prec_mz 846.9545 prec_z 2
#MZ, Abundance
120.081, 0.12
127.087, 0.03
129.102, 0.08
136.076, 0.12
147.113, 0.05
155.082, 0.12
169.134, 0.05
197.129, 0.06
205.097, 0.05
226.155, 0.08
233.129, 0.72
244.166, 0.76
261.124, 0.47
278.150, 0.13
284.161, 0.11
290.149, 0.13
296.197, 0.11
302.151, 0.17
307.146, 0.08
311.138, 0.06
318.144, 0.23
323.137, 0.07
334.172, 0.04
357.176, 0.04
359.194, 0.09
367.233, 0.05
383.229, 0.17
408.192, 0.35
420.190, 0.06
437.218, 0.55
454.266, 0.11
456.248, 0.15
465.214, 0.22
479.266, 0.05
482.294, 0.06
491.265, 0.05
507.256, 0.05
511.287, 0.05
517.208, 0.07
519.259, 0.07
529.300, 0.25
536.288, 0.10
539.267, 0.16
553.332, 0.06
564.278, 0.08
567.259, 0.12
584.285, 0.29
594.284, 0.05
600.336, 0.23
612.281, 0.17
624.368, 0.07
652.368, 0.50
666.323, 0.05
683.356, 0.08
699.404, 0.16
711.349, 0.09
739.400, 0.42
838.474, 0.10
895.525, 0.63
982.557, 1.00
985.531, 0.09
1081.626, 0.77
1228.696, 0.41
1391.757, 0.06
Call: FGPYFVSPVVAGLDPK
Conf.: secure, 99%
Elemental formula: C83H121N17O21
Mass error: +1.3 ppm
Protein: Proteasome subunit beta (BJF96_g7433, A0A2J8CLE3)
Species: Verticillium dahliae
Order not shown by the fragments: F1-G2, P8-V9, G12-L13
Peak identities:
982.56: y10
1081.63: y11
244.17: y2
233.13: internal PY-CO
895.53: y9
437.22: a4
261.12: internal PY
1228.70: y12
408.19: internal PYF
584.29: a5
529.30: y5
600.34: y6
318.14: internal GPY
465.21: b4
302.15: b3
612.28: b5
383.23: internal VSPV
699.40: y7
120.08: immonium F
155.08: internal GP
136.08: immonium Y
284.16: internal VSP
454.27: y4-H2O
296.20: internal PVV
711.35: b6
359.19: y3
226.16: y2-H2O
683.36: a6
129.10: y1-H2O
1391.76: y13
197.13: internal PV
311.14: internal YF
147.11: y1
511.29: y5-H2O
367.23: internal PVVA
169.13: internal PV-CO
205.10: b2
357.18: internal AGLD
127.09: internal GP-CO

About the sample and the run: Origin (species): Verticillium dahliae JR2. Sample conditions: strain: JR2; material: mycelium; medium: simulated xylem medium; time: 2 days; extract: GFP pull-down eluate. Cleaved with trypsin. Recorded on Q Exactive HF. Charge deconvolution was applied to those fragments whose charge was readable.